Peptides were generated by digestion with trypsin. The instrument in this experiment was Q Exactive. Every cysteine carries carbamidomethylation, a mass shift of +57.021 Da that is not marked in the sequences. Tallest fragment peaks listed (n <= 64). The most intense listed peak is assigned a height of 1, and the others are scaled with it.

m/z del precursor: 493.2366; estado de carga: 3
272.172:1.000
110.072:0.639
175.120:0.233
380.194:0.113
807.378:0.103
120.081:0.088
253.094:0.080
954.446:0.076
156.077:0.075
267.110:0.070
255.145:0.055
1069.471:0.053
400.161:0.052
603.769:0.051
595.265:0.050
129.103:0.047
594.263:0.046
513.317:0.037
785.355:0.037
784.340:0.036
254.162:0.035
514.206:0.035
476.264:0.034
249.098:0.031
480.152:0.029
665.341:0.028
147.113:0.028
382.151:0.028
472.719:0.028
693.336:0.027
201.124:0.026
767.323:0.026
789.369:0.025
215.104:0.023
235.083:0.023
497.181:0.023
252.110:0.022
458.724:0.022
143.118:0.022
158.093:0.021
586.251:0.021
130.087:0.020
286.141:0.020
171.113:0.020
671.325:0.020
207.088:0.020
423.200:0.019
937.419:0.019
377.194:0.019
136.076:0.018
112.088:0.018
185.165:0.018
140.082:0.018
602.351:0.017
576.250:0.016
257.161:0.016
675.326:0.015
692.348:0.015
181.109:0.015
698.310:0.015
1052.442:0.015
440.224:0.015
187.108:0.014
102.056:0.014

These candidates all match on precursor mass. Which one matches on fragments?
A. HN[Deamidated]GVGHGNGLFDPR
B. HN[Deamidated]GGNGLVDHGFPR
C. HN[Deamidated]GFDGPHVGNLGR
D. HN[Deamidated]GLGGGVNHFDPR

Candidate D: HN[Deamidated]GLGGGVNHFDPR.

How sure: 0.95
Fragment assignments: {"y1": 175.12, "y2": 272.17, "y5": 671.33, "b2": 253.09, "b4": 423.20, "b7": 594.26, "b8": 693.34, "b9": 807.38, "b10²⁺": 472.72, "b12²⁺": 603.77, "y1-NH3": 158.09, "y2-H2O": 254.16, "y2-NH3": 255.15, "b2-H2O": 235.08, "b7-H2O": 576.25, "b8-H2O": 675.33, "b9-H2O": 789.37, "a8": 665.34, "internal GL-CO": 143.12, "internal GL": 171.11, "internal NH": 252.11, "internal N[Deamidated]GL": 286.14, "internal HFD": 400.16, "internal NHFD": 514.21, "imm H": 110.07, "imm R-NH3": 112.09, "imm F": 120.08}